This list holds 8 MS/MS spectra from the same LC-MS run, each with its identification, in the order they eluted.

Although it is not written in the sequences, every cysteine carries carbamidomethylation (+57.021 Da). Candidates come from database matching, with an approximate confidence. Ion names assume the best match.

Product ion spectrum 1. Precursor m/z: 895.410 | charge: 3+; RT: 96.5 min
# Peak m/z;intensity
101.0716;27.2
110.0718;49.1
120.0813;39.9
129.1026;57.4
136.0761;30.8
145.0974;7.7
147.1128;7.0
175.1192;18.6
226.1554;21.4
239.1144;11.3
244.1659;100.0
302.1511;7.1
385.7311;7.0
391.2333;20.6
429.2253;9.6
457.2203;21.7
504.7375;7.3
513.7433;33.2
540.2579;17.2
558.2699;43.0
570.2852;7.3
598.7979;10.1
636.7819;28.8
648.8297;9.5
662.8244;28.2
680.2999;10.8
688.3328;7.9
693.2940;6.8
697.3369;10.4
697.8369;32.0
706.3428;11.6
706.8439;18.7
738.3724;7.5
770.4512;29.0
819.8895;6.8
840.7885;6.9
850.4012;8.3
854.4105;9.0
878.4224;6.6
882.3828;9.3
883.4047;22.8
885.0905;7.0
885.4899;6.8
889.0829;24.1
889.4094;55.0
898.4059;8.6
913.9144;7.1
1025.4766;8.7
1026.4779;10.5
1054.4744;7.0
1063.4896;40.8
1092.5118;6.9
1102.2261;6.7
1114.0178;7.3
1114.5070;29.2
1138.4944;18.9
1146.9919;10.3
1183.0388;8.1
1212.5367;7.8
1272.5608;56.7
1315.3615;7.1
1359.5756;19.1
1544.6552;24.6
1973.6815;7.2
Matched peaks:
- y1 +K, 147.1128
- y2 +P, 244.1659
- y3 +F, 391.2333
- y11, 1272.5608
- y11++, 636.7819
- y12 +S, 1359.5756
- y12++, 680.2999
- y14 +GQ, 1544.6552
- y19++, 1063.4896
- y20++ +T, 1114.0178
- b4, 457.2203
- b5 +T, 558.2699
- b8 +PFS, 889.4094
- b9 +H, 1026.4779
- b9++, 513.7433
- b10++ +L, 570.2852
- b11++ +G, 598.7979
- b12++ +Q, 662.8244
- b13++ +S, 706.3428
- b21++, 1146.9919
- y1-H2O, 129.1026
- y2-H2O, 226.1554
- y19-H2O++, 1054.4744
- b3-H2O, 302.1511
- b5-H2O, 540.2579
- b9-H2O++, 504.7375
- b13-H2O++, 697.3369
- b13-NH3++, 697.8369
- b21-NH3++, 1138.4944
- a2, 145.0974
- a4, 429.2253
- parent-H2O+++, 889.0829
- internal HT, 239.1144
- Imm-Q, 101.0716
- Imm-H, 110.0718
- Imm-F, 120.0813
- Imm-Y, 136.0761
- b13++ isotope, 706.8439
Candidate: ATFHTPFSHLGQSPEGCSSYTFPK picked at isotope +1 (good)
PTMs: only the fixed ones

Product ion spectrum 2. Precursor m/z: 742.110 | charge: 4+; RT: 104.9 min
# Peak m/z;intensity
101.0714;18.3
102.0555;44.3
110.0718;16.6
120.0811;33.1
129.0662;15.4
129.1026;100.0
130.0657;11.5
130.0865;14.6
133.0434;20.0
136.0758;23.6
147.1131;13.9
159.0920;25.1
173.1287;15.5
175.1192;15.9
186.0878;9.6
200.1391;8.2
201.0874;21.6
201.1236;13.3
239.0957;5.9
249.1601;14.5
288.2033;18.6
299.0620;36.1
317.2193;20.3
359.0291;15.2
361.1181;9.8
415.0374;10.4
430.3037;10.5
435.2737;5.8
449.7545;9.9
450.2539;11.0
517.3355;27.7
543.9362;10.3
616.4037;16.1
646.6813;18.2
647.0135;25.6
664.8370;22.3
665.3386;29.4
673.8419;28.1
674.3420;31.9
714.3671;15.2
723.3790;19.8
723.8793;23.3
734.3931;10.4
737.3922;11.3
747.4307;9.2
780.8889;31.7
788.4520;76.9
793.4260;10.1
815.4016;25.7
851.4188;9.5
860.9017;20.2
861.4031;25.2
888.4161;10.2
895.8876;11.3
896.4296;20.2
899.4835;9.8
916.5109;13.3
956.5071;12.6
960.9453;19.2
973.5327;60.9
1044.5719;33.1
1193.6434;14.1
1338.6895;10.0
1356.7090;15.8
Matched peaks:
- y1 +K, 147.1131
- y3 +GI, 317.2193
- y4 +I, 430.3037
- y5 +S, 517.3355
- y6 +V, 616.4037
- y8 +GD, 788.4520
- y9 +Q, 916.5109
- y10 +G, 973.5327
- y11 +A, 1044.5719
- b7, 737.3922
- b12++, 673.8419
- b13++ +V, 723.3790
- b14++ +D, 780.8889
- b15++ +C, 860.9017
- b16++ +A, 896.4296
- b17++ +E, 960.9453
- y1-H2O, 129.1026
- y1-NH3, 130.0865
- y9-NH3, 899.4835
- y9-H2O++, 449.7545
- y10-NH3, 956.5071
- y17-H2O++, 851.4188
- b12-H2O++, 664.8370
- b13-H2O++, 714.3671
- internal AG, 129.0662
- internal TV-CO, 173.1287
- internal GQ, 186.0878
- internal KA, 200.1391
- internal AE, 201.0874
- internal TV, 201.1236
- internal CAE, 361.1181
- Imm-Q, 101.0714
- Imm-E, 102.0555
- Imm-H, 110.0718
- Imm-F, 120.0811
- Imm-C(cam), 133.0434
- Imm-Y, 136.0758
- y9-H2O++ isotope, 450.2539
- b12-H2O++ isotope, 665.3386
- b12++ isotope, 674.3420
- b13++ isotope, 723.8793
- b15++ isotope, 861.4031
Candidate: TGLKAHEPTYFTVDCAEAGQGDVSIGIK picked at isotope +1 (good)
PTMs: only the fixed ones

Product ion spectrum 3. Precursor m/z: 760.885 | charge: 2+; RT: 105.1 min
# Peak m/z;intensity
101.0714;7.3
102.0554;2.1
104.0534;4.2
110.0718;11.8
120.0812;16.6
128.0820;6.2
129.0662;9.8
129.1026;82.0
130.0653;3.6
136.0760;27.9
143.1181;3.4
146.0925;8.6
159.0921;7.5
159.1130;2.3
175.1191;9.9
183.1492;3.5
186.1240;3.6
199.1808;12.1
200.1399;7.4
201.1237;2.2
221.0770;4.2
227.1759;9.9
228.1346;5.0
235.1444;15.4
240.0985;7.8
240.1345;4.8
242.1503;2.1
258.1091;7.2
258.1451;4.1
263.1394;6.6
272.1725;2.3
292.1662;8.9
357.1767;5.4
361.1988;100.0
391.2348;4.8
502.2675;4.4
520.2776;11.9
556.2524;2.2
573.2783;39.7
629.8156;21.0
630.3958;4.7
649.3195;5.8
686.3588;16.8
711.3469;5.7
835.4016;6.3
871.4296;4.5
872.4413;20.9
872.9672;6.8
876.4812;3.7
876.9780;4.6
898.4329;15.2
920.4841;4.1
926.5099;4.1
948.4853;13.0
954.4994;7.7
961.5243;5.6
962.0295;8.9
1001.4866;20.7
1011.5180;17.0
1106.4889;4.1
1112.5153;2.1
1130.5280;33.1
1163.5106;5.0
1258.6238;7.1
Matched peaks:
- y1 +R, 175.1191
- y2 +W, 361.1988
- y4 +PD, 573.2783
- y5 +I, 686.3588
- y6 +W, 872.4413
- y7 +E, 1001.4866
- y8 +E, 1130.5280
- y9 +K, 1258.6238
- y9++, 629.8156
- y10++ +Y, 711.3469
- b2 +VY, 263.1394
- b3 +K, 391.2348
- b4 +E, 520.2776
- b5 +E, 649.3195
- b6 +W, 835.4016
- b7 +I, 948.4853
- y4-NH3, 556.2524
- y8-H2O, 1112.5153
- b4-H2O, 502.2675
- a2, 235.1444
- a7, 920.4841
- internal KE-H2O, 240.1345
- internal KE, 258.1451
- internal YK, 292.1662
- Imm-E, 102.0554
- Imm-Y, 136.0760
- Imm-W, 159.0921
Candidate: VYKEEWIPDWR (good)
PTMs: none

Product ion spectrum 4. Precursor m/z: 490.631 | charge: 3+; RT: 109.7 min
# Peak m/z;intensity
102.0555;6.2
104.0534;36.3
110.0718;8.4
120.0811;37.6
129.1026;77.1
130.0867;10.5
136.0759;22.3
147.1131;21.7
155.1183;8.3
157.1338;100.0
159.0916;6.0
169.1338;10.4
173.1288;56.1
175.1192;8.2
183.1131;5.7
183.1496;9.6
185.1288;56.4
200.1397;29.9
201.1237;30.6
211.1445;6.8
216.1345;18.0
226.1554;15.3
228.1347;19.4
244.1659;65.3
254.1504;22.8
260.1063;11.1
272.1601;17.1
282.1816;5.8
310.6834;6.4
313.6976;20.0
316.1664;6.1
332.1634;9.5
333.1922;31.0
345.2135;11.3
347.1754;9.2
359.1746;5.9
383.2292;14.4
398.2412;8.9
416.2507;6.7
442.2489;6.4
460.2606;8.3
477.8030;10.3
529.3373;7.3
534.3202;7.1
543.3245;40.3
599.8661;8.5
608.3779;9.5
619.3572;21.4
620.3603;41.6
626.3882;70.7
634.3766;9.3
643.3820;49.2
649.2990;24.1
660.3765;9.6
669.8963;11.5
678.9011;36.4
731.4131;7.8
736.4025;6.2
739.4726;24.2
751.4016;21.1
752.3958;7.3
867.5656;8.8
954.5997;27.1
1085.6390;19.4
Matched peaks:
- y1 +K, 147.1131
- y2 +P, 244.1659
- y3 +T, 345.2135
- y4 +A, 416.2507
- y5 +L, 529.3373
- y6 +P, 626.3882
- y6++, 313.6976
- y7 +L, 739.4726
- y8 +K, 867.5656
- y9 +S, 954.5997
- y9++, 477.8030
- y10 +M, 1085.6390
- y10++, 543.3245
- y11++ +I, 599.8661
- y12++ +S, 643.3820
- y13++ +A, 678.9011
- b2 +LA, 185.1288
- b3 +S, 272.1601
- b7, 731.4131
- y1-H2O, 129.1026
- y1-NH3, 130.0867
- y2-H2O, 226.1554
- y4-H2O, 398.2412
- y6-H2O, 608.3779
- y10-H2O++, 534.3202
- y12-H2O++, 634.3766
- y13-H2O++, 669.8963
- b3-H2O, 254.1504
- a2, 157.1338
- internal SI-CO, 173.1288
- internal SI-H2O, 183.1131
- internal LP-CO, 183.1496
- internal SI, 201.1237
- internal LP, 211.1445
- internal SK, 216.1345
- internal PLA, 282.1816
- internal SIM, 332.1634
- internal MSK, 347.1754
- internal PLAT, 383.2292
- internal IMSK, 460.2606
- Imm-M, 104.0534
Candidate: LASIMSKLPLATPK (firm)
PTMs: none

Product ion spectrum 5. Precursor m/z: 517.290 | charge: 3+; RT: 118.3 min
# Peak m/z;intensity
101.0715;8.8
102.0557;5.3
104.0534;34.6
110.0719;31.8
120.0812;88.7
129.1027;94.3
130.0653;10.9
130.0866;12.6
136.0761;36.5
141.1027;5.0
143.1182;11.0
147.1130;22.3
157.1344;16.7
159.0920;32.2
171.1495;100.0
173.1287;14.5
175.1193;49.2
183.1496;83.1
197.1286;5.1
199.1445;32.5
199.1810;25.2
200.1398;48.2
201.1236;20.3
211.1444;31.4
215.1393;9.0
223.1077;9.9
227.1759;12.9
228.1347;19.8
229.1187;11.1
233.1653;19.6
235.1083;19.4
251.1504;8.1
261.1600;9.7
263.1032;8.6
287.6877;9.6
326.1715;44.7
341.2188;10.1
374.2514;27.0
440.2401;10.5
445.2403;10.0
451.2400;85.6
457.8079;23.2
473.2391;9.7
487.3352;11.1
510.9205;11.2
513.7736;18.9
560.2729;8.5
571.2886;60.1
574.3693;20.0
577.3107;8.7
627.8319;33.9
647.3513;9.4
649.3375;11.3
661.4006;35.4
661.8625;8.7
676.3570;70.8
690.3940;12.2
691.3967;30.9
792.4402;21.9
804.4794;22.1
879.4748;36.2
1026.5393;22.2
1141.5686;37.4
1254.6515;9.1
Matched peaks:
- y1 +R, 175.1193
- y3 +AK, 374.2514
- y4 +L, 487.3352
- y5 +S, 574.3693
- y5++, 287.6877
- y6 +S, 661.4006
- y7 +M, 792.4402
- y8 +S, 879.4748
- y8++, 440.2401
- y9 +F, 1026.5393
- y9++, 513.7736
- y10 +D, 1141.5686
- y10++, 571.2886
- y11 +L, 1254.6515
- y11++, 627.8319
- y12++ +P, 676.3570
- y12+++, 451.2400
- b2 +VV, 199.1445
- a2, 171.1495
- internal SL-CO, 173.1287
- internal PL-CO, 183.1496
- internal VP, 197.1286
- internal AK, 200.1398
- internal SL, 201.1236
- internal PL, 211.1444
- internal LD, 229.1187
- internal FS, 235.1083
- internal DF, 263.1032
- internal PLD, 326.1715
- internal PLDF, 473.2391
- internal PLDFS, 560.2729
- Imm-M, 104.0534
- Imm-F, 120.0812
Candidate: VVPLDFSMSSLAKR (good)
PTMs: none

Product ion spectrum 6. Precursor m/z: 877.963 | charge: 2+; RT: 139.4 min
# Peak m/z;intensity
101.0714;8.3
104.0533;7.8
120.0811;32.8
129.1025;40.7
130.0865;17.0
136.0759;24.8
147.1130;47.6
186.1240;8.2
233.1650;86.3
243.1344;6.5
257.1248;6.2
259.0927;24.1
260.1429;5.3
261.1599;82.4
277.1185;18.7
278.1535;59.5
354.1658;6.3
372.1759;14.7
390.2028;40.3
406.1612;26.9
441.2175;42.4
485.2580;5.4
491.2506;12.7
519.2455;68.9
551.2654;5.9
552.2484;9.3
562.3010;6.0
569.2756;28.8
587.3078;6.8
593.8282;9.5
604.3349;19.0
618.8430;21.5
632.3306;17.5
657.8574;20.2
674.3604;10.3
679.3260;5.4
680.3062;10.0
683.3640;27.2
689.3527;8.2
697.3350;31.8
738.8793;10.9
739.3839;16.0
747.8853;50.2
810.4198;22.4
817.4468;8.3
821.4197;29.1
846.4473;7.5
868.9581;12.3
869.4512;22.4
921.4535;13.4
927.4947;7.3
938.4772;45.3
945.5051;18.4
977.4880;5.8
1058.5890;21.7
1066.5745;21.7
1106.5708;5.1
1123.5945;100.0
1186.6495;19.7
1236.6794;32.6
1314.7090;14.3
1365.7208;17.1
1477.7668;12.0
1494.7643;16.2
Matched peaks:
- y1 +K, 147.1130
- y2 +M, 278.1535
- y3 +Y, 441.2175
- y4 +Q, 569.2756
- y5 +Q, 697.3350
- y6 +I, 810.4198
- y7 +Q, 938.4772
- y8 +K, 1066.5745
- y9 +G, 1123.5945
- y9++, 562.3010
- y10 +L, 1236.6794
- y10++, 618.8430
- y11 +E, 1365.7208
- y11++, 683.3640
- y12 +E, 1494.7643
- y12++, 747.8853
- y13++ +F, 821.4197
- b2 +LF, 261.1599
- b3 +E, 390.2028
- b4 +E, 519.2455
- b5 +L, 632.3306
- b6 +G, 689.3527
- b7 +K, 817.4468
- b8 +Q, 945.5051
- b9 +I, 1058.5890
- b10 +Q, 1186.6495
- b10++, 593.8282
- b11 +Q, 1314.7090
- b11++, 657.8574
- b12 +Y, 1477.7668
- b12++, 739.3839
- y1-H2O, 129.1025
- y1-NH3, 130.0865
- y2-H2O, 260.1429
- y4-H2O, 551.2654
- y4-NH3, 552.2484
- y5-NH3, 680.3062
- y7-NH3, 921.4535
- y9-NH3, 1106.5708
- y11-H2O++, 674.3604
- y12-H2O++, 738.8793
- b8-H2O, 927.4947
- a2, 233.1650
- a4, 491.2506
- a5, 604.3349
- parent-H2O++, 868.9581
- parent-NH3++, 869.4512
- internal GK, 186.1240
- internal EL, 243.1344
- internal QQ, 257.1248
- internal EE, 259.0927
- internal FE, 277.1185
- internal EEL-H2O, 354.1658
- internal EEL, 372.1759
- internal FEE, 406.1612
- Imm-Q, 101.0714
- Imm-M, 104.0533
- Imm-F, 120.0811
- Imm-Y, 136.0759
Candidate: LFEELGKQIQQYMK (firm)
PTMs: none

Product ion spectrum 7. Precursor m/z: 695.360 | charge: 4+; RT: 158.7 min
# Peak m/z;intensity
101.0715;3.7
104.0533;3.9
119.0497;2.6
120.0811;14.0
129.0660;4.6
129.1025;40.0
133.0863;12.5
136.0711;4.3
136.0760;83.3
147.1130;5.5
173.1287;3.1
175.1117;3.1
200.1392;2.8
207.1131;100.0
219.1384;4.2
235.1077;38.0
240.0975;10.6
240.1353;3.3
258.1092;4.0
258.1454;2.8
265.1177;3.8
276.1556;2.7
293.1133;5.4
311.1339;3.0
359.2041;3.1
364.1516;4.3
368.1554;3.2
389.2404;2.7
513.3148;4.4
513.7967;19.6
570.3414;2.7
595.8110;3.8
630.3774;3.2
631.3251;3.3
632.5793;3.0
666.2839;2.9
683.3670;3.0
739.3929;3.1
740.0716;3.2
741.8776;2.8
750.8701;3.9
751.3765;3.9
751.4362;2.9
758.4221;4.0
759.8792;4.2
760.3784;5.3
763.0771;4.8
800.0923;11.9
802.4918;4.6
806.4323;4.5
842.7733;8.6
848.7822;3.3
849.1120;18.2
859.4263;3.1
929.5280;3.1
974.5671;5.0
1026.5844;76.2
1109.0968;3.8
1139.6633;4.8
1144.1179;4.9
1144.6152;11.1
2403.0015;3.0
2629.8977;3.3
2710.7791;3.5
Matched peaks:
- y1 +K, 147.1130
- y2 +E, 276.1556
- y3 +I, 389.2404
- y5 +QL, 630.3774
- y8 +EAV, 929.5280
- y9 +P, 1026.5844
- y9++, 513.7967
- y10 +L, 1139.6633
- y10++, 570.3414
- y19+++, 739.3929
- y20++ +A, 1144.1179
- y20+++, 763.0771
- y22+++ +EQ, 848.7822
- b2 +AY, 235.1077
- b3 +E, 364.1516
- y1-H2O, 129.1025
- y2-H2O, 258.1454
- a2, 207.1131
- internal AG, 129.0660
- internal EQ-H2O, 240.0975
- internal EQ, 258.1092
- internal YE-CO, 265.1177
- internal YE, 293.1133
- Imm-Q, 101.0715
- Imm-M, 104.0533
- Imm-Y, 136.0760
- y20++ isotope, 1144.6152
Candidate: AYEQAGMMLKEMQKLPEAVQLIEK (good)
PTMs: none

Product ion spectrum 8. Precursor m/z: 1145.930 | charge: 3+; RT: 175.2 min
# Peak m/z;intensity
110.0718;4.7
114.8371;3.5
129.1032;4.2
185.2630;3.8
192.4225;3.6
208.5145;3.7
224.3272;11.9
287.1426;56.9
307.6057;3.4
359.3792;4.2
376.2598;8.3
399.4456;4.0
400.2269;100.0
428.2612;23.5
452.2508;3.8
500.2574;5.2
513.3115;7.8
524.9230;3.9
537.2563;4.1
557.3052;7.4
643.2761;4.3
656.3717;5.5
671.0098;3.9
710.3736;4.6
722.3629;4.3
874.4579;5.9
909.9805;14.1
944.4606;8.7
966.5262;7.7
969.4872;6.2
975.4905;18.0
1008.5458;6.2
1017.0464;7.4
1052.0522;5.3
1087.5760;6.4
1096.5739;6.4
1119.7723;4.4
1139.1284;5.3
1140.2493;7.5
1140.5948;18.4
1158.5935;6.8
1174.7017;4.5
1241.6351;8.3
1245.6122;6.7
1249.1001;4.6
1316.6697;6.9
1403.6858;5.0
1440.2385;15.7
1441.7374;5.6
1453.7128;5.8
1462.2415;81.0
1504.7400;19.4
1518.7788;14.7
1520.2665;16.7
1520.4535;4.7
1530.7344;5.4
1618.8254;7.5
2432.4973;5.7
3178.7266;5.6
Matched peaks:
- y4, 428.2612
- y5 +E, 557.3052
- y6 +V, 656.3717
- y8 +CQ, 944.4606
- y10 +TL, 1158.5935
- y12 +AS, 1316.6697
- y13 +S, 1403.6858
- y14 +T, 1504.7400
- y24++, 1241.6351
- y29++, 1462.2415
- y30++ +L, 1518.7788
- b2 +(ac)-ML, 287.1426
- b3 +L, 400.2269
- b4 +L, 513.3115
- b17++, 874.4579
- b18++ +A, 909.9805
- b19++ +L, 966.5262
- b20++ +T, 1017.0464
- b28++, 1440.2385
- y29-NH3++, 1453.7128
- b21-NH3++, 1052.0522
- b22-NH3++, 1087.5760
- parent-NH3+++, 1140.2493
- Imm-H, 110.0718
Candidate: (ac)-MLLLPSAADGRGTAITHALTSASTLCQVEPVGR (good)
PTMs: acetylation on the N-terminus

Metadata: Sample origin: Homo sapiens. Sample details: strain: K562; material: cytoplasmic fraction; extract: total protein; method: nanoLC-MS/MS Q Exactive Plus, data-dependent. The digest was prepared with trypsin. How were the ions fragmented? By HCD.